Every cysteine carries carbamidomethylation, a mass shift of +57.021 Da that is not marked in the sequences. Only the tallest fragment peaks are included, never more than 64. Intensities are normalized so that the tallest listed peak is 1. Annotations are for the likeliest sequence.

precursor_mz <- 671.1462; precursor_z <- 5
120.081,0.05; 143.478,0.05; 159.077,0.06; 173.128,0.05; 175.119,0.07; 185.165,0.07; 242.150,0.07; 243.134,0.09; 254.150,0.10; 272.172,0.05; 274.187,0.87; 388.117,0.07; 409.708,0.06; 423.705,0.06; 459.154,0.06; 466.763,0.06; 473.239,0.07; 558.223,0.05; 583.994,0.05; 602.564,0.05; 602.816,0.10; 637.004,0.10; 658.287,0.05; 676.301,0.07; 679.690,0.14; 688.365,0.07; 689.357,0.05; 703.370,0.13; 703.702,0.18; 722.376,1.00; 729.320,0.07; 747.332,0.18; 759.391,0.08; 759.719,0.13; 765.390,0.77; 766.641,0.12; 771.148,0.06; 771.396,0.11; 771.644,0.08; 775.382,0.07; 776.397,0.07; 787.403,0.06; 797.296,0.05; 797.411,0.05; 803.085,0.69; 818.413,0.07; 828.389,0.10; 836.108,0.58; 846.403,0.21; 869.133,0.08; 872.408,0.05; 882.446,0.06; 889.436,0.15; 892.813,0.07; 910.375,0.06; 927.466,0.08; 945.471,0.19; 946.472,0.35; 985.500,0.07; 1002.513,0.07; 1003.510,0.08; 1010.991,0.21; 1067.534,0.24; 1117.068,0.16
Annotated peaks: 175.119 is y1 +R | 274.187 is y2 +V | 466.763 is y7^2 | 637.004 is y15^3 | 679.690 is y16^3 +Q | 703.370 is y17^3 +A | 722.376 is y18^3 +G | 765.390 is y19^3 +E | 803.085 is y20^3 +L | 836.108 is y21^3 +V | 869.133 is y22^3 +V | 892.813 is y23^3 +A | 159.077 is b2 +AS | 676.301 is b6 | 747.332 is b7 +A | 846.403 is b8 +V | 945.471 is b9 +V | 759.391 is y6-NH3 | 254.150 is b3-H2O | 658.287 is b6-H2O | 729.320 is b7-H2O | 828.389 is b8-H2O | 927.466 is b9-H2O | 818.413 is a8 | 242.150 is internal IQ | 243.134 is internal LE | 703.702 is y17^3 iso1
Likeliest peptide: ASIQEM[+15.9949]AVVLEGAQCIIGYRVDRLHHDVR
Estimated confidence: probable
Mods: oxidation on M6; Elemental formula: C143H235N45O44S2; Mass error: -0.9 ppm; Matched intensity: 65%; Residues the ladder does not order: A1-S2, I3-M6, C15-D22, R23-D27

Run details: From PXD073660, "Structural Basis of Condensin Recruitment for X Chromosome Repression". The sample was taken from Caenorhabditis elegans. Conditions of this sample: treatment: BS3 cross-linking; dose: 0.5 mM BS3; extract: in-gel trypsin digest of cross-linked bands. The proteins were cleaved with trypsin. Instrument for these spectra: Orbitrap Ascend.